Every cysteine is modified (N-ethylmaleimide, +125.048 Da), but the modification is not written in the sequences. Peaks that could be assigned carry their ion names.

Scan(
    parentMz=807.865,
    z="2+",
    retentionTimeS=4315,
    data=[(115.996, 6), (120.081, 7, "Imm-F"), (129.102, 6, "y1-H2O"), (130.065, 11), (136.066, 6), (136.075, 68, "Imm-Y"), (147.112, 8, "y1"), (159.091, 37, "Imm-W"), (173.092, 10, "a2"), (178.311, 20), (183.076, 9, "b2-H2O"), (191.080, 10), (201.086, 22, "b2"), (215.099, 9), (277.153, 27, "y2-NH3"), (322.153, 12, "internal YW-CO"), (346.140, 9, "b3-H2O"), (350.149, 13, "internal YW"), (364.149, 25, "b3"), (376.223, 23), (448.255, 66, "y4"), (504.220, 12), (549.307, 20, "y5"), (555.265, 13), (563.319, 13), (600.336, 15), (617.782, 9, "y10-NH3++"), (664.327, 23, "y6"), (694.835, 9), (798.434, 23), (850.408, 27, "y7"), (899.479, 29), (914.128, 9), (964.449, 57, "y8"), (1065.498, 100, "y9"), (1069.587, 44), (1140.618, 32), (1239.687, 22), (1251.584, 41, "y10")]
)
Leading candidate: EAYWTNWDTPGFK [99%]
PTMs: none | Formula: C77H99N17O22 | Calculated mass: 1613.7151 Da | Intensity explained: 66% | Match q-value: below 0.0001 | Termini: one end was not made by the enzyme | Stretches of unproven order: E1-A2, P10-F12

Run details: Organisms in this study: Yarrowia lipolytica and Rhodotorula toruloides. Conditions of this sample: strain: IFO0880; material: cells; method: label-free data-dependent acquisition, Orbitrap Fusion Lumos. Enzyme used for proteolysis: trypsin. Fragmentation technique: HCD.